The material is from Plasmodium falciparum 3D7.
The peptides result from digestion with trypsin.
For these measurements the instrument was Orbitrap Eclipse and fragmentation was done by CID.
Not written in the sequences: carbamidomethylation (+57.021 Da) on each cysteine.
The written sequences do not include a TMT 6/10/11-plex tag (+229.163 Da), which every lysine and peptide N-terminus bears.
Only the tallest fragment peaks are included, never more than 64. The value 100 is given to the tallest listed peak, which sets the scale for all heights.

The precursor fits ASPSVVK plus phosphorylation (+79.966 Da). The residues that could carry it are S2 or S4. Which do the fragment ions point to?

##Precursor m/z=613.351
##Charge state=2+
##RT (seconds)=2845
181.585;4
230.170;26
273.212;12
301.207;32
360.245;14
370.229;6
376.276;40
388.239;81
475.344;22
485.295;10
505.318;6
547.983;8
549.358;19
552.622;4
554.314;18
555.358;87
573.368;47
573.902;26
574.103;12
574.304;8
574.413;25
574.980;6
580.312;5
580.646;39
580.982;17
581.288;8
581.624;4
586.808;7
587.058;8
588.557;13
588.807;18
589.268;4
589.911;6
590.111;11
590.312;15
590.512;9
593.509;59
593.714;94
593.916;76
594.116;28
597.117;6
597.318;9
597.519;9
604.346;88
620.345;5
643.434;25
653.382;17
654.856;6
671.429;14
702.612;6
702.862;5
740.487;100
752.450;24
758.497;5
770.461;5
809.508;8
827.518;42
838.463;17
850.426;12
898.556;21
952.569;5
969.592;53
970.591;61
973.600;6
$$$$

Judged by b2 at 388.239, b3 at 485.295 and y5 at 838.463, the fit is to S4 and not to S2. Site: S4. Peptide: ASPS[Phospho]VVK.

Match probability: 0.99
Peaks accounted for: 230.170 intact tag; 273.212 a1; 301.207 b1; 360.245 a2; 370.229 b2-H2O; 376.276 y1; 388.239 b2; 475.344 y2; 485.295 b3; 554.314 b4-H3PO4; 574.413 y3; 604.346 prec-H2O^2; 643.434 y4-H3PO4; 653.382 b5-H3PO4; 740.487 y5-H3PO4; 752.450 b6-H3PO4; 827.518 y6-H3PO4; 838.463 y5; 850.426 b6